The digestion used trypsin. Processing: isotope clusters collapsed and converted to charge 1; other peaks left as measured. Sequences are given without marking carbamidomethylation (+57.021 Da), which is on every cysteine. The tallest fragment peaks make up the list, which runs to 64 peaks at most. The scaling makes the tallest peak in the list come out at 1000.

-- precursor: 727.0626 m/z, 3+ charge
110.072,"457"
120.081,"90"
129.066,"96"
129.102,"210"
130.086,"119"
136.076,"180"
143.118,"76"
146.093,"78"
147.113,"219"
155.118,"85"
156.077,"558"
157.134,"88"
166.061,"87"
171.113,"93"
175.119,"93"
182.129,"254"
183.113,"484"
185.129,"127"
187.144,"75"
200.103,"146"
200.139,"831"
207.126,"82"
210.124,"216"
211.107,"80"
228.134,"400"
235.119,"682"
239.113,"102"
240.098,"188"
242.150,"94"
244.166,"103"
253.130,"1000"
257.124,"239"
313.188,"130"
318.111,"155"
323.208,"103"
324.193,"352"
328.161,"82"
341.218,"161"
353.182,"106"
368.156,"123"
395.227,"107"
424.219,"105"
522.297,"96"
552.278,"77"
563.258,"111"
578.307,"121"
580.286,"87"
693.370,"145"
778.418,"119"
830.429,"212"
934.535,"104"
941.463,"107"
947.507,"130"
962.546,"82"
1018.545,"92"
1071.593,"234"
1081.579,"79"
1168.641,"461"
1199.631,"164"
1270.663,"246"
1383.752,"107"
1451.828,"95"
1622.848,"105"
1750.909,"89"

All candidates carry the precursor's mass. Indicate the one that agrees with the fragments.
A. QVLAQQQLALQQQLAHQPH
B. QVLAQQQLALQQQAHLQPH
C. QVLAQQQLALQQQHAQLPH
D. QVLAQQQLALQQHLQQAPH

D, that is, QVLAQQQLALQQHLQQAPH. Looking at matched b and y ions, we get 8 for A, 8 for B, 8 for C and 10 for D.

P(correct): 99%
Annotation:
| m/z | ion |
|---|---|
| 156.077 | y1 +H |
| 253.130 | y2 +P |
| 580.286 | y5 +QQA |
| 693.370 | y6 +L |
| 830.429 | y7 +H |
| 1199.631 | y10 +LQQ |
| 1270.663 | y11 +A |
| 1383.752 | y12 +L |
| 228.134 | b2 +QV |
| 341.218 | b3 +L |
| 235.119 | y2-H2O |
| 563.258 | y5-NH3 |
| 941.463 | y8-NH3 |
| 1622.848 | y14-NH3 |
| 1750.909 | y15-NH3 |
| 210.124 | b2-H2O |
| 211.107 | b2-NH3 |
| 323.208 | b3-H2O |
| 324.193 | b3-NH3 |
| 395.227 | b4-NH3 |
| 778.418 | b7-H2O |
| 962.546 | b9-H2O |
| 200.139 | a2 |
| 157.134 | int LA-CO |
| 185.129 | int LA |
| 200.103 | int AQ |
| 242.150 | int QL |
| 257.124 | int QQ |
| 313.188 | int LAQ |
| 328.161 | int AQQ |
| 110.072 | imm(H) |